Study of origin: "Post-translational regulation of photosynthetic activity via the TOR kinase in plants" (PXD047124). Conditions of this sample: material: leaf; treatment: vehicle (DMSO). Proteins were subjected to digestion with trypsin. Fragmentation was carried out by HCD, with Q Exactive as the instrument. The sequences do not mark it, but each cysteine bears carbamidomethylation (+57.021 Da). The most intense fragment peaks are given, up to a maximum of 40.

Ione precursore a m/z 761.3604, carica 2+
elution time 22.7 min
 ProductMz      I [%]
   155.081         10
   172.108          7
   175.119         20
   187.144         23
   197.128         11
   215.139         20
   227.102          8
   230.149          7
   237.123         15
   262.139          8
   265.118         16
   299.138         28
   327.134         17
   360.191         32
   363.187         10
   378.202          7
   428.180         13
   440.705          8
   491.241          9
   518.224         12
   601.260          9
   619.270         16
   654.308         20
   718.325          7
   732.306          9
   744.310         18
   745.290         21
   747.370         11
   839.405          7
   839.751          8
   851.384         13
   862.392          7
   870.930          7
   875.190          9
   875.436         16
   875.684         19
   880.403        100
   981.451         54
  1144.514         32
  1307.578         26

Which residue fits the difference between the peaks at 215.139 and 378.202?
Here the gap is 163.063, a match for tyrosine (Y) with its residue mass of 163.063.

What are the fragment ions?
y2 (262.139), y3 (363.187), y4 (491.241), y5 (654.308), y7 (880.403), y7++ (440.705), y8 (981.451), y9 (1144.514), y10 (1307.578), b2 (215.139), b3 (378.202), y7-H2O (862.392), b2-H2O (197.128), b3-H2O (360.191), a2 (187.144), PE internal (227.102), TK internal (230.149), TY-CO internal (237.123), TY internal (265.118), YY-CO internal (299.138), YY internal (327.134), TYY internal (428.180), PEYQ internal (518.224), PEYQT internal (619.270), PEYQTK internal (747.370)

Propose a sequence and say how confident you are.
LTYYTPEYQTKD
Probability correct: 0.99

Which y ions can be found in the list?
y2, y3, y4, y5, y7, y8, y9 and y10.

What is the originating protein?
Ribulose bisphosphate carboxylase large chain (rbcL, Q3C1J4, Nicotiana sylvestris), residues 22 to 33 (other genes whose proteins hold it: 1).

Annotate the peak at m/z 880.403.
You are looking at y7 at m/z 880.403, which corresponds to the last 7 residues (PEYQTKD), charge 1+.